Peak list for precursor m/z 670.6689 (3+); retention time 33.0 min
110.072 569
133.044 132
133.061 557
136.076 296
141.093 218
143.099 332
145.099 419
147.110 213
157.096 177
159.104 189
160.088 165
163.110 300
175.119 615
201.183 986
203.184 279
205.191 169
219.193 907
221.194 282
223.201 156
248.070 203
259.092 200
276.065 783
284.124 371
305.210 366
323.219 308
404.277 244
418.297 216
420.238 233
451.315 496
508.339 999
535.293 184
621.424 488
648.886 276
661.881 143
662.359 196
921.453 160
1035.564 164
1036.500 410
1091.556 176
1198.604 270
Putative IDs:
1. DC(cam)VQC(cam)QHFGTGVLGK(itraq8) - 0.70
Peaks accounted for: immonium H 110.07 | immonium C(cam) 133.04 | a2 248.07 | b2 276.07 | y1 451.32 | y2 508.34 | y3 621.42

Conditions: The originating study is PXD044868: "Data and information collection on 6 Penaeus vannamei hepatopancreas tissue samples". The sample was prepared from Penaeus vannamei. Recorded for this sample: material: hepatopancreas; treatment: white spot syndrome virus infection; time: 12 h post infection. The protein sample was treated with trypsin for digestion. Data acquired on Q Exactive HF.